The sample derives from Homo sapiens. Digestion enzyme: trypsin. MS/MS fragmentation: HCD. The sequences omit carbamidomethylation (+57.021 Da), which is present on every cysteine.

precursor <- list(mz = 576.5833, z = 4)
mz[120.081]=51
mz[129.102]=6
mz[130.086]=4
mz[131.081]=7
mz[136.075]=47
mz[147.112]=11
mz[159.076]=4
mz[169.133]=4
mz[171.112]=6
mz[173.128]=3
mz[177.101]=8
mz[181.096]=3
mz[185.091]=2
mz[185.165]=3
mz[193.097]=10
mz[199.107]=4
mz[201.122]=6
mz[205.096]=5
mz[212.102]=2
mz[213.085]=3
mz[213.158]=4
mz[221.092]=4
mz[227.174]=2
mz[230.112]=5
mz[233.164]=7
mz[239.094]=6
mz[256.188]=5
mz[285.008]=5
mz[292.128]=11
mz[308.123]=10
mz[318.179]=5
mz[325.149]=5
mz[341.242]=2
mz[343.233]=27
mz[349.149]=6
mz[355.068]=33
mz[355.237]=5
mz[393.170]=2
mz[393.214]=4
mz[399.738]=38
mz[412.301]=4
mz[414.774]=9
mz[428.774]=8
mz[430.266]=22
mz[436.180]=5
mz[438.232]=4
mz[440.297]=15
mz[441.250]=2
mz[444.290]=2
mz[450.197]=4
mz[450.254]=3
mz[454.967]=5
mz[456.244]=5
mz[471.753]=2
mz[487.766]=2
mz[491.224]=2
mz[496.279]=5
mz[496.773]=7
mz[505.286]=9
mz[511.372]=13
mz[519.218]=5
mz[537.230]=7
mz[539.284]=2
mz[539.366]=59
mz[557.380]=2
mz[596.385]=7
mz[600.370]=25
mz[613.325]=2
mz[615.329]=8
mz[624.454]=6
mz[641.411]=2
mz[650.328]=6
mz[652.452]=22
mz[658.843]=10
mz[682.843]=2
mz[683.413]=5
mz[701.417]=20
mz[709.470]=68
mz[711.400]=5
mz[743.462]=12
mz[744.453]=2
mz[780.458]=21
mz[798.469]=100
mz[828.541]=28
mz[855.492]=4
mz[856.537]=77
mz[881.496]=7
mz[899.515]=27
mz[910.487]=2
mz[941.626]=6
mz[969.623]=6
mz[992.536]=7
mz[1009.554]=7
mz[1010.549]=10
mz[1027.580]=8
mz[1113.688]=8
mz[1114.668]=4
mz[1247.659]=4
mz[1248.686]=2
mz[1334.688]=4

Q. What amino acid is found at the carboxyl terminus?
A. It is lysine (K).

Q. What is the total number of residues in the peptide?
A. Peptide length = 22 residues.

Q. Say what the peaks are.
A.
* 147.112 = y1
* 343.233 = y3
* 430.266 = y4
* 600.370 = y6
* 701.417 = y7
* 798.469 = y8
* 399.738 = y8^2+
* 899.515 = y9
* 1027.580 = y10
* 1247.659 = y12
* 1334.688 = y13
* 440.297 = b4
* 539.366 = b5
* 652.452 = b6
* 709.470 = b7
* 355.237 = b7^2+
* 856.537 = b8
* 428.774 = b8^2+
* 969.623 = b9
* 129.102 = y1-18
* 130.086 = y1-17
* 683.413 = y7-18
* 780.458 = y8-18
* 1010.549 = y10-17
* 505.286 = y10-18^2+
* 615.329 = y12-18^2+
* 658.843 = y13-18^2+
* 412.301 = a4
* 511.372 = a5
* 624.454 = a6
* 828.541 = a8
* 941.626 = a9
* 131.081 = int(TG-28)
* 159.076 = int(TG)
* 171.112 = int(IG)
* 173.128 = int(IS-28)
* 177.101 = int(GF-28)
* 181.096 = int(TP-18)
* 185.091 = int(SP)
* 185.165 = int(IV-28)
* 193.097 = int(GY-28)
* 199.107 = int(TP)
* 201.122 = int(IS)
* 205.096 = int(GF)
* 212.102 = int(QT-18)
* 213.158 = int(IV)
* 221.092 = int(GY)
* 227.174 = int(LI)
* 230.112 = int(QT)
* 292.128 = int(YQ)
* 308.123 = int(SGY)
* 318.179 = int(IGF)
* 349.149 = int(GYQ)
* 436.180 = int(SGYQ)
* 450.197 = int(GYQT)
* 456.244 = int(PTGLS)
* 120.081 = F immonium
* 136.075 = Y immonium

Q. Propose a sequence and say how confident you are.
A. GRLIVIGFISGYQTPTGLSPVK
Estimated probability: 0.99

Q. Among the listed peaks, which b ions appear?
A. b4, b5, b6, b7, b8 and b9.

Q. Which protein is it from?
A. Prostaglandin reductase 3 (PTGR3, Q8N4Q0), residues 264 to 285.

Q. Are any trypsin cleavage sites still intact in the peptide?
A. Uncut after R2; total 1.